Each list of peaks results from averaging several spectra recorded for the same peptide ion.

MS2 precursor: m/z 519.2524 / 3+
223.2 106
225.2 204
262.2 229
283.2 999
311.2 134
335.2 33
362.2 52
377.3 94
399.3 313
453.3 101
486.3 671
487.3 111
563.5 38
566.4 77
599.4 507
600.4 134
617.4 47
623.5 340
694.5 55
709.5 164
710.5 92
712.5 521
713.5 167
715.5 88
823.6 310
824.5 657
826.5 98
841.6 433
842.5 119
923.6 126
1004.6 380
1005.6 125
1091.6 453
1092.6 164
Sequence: YFGPSYELLSHDK
Confidence: 99%
Mods: none | Theoretical neutral mass: 1554.7355 Da | Bonds covered: 9 of 12
Assignments:
y2 262.2
y3 399.3
y4 486.3
y5 599.4
y6 712.5
y7 841.6
y8 1004.6
y9 1091.6
y11++ 623.5
b2 311.2
b6 715.5
y6-H2O 694.5
b7-H2O 826.5
a2 283.2
y4 isotope 487.3
y5 isotope 600.4
y6 isotope 713.5
y7 isotope 842.5
y8 isotope 1005.6
y9 isotope 1092.6

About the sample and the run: Sample species: Zea mays. Fragment ions were generated by HCD. MS2 resolution: low (0.5 m/z tolerance).